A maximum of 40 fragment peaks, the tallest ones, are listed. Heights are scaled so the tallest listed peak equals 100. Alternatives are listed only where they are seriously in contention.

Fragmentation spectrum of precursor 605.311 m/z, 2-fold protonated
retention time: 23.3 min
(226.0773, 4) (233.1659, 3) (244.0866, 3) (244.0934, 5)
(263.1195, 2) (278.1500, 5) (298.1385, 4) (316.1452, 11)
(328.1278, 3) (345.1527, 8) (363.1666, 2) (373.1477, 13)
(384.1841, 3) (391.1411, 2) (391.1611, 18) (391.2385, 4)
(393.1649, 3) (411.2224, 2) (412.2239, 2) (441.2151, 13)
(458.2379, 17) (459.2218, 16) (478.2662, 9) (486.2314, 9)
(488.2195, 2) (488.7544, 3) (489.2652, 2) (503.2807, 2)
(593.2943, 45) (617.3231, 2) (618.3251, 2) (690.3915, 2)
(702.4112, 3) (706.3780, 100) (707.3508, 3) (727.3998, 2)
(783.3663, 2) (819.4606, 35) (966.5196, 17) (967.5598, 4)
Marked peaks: y2 +MK (278.15); y3 +L (391.24); y4 +S (478.27); y5 +D (593.29); y6 +L (706.38); y7 +I (819.46); y8 +F (966.52); b2 +EN (244.09); b3 +F (391.16); b5 +IL (617.32); b3-H2O (373.15); b4-H2O (486.23); a3 (363.17); int FILD (489.27)
Putative peptide: ENFILDSLMK (prob. 0.99)
PTMs: none; Formula: C54H88N12O17S; Monoisotopic mass: 1208.6111 Da; Intensity explained: 69%; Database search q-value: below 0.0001; Species: Saccharomyces cerevisiae; Precursor neutral mass: 1208.607 Da; Stretches of unproven order: E1-N2, M9-K10

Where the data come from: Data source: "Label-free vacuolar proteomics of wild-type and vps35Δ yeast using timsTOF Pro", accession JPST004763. The sample is from Saccharomyces cerevisiae. Sample conditions: strain: BY4741; material: isolated vacuoles; genotype: vps35 deletion; time: stationary phase. Protease used: trypsin. The data come from timsTOF Pro.